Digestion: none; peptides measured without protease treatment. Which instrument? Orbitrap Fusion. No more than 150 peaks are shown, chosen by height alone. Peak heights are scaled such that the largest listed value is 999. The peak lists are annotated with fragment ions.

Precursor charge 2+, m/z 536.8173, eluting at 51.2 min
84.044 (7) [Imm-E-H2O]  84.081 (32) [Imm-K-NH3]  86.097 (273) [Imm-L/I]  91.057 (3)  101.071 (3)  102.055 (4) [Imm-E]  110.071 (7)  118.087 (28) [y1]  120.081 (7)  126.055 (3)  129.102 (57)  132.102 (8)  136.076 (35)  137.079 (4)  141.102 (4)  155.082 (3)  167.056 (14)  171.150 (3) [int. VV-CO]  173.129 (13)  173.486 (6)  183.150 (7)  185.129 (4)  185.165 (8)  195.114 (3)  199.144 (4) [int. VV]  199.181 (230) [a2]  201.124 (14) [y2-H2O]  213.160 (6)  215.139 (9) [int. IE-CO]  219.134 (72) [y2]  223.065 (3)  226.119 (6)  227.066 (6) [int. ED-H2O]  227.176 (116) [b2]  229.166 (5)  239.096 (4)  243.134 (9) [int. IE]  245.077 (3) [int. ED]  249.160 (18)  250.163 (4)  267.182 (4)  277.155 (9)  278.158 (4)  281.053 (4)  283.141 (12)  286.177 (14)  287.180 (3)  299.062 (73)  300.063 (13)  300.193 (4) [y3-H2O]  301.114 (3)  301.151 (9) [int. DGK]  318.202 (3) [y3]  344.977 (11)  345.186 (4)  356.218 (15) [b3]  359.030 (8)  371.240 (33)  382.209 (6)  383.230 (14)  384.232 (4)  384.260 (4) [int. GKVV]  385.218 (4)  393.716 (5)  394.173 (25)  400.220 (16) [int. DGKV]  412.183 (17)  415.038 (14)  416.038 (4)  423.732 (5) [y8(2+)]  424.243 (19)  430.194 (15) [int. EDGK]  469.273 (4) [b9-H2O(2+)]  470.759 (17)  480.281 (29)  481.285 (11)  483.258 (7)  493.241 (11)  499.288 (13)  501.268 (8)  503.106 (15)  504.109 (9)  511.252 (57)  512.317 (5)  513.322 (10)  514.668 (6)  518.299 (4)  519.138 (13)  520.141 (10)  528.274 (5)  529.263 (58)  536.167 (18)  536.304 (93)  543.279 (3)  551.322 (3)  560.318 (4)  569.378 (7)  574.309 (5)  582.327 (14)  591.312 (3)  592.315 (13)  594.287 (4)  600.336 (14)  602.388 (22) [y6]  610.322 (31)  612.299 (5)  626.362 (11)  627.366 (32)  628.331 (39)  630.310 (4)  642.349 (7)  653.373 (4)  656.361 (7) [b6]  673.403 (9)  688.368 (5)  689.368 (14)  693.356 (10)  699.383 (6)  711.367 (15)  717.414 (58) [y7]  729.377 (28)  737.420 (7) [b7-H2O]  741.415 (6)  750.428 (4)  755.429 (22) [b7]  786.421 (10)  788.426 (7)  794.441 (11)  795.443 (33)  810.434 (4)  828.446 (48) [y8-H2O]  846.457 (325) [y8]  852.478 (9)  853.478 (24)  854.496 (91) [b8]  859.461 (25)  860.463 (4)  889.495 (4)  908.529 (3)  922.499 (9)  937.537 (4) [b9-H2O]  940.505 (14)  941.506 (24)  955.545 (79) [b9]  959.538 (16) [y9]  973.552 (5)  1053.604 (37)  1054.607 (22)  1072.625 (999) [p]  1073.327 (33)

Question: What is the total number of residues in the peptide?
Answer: It contains 10 residues.

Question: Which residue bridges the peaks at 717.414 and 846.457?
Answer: Taking the difference yields 129.043, in agreement with glutamate (E), residue mass 129.043.

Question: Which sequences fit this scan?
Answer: LIEDGKVVTV [secure]
Probable second peptide in the scan: YLDKAPPPGL (2+, m/z 535.80): 132.10 is y1, 277.16 is b2, 286.18 is y3, 383.23 is y4, 480.28 is y5, 551.32 is y6, 591.31 is b5, 688.37 is b6, 794.44 is y8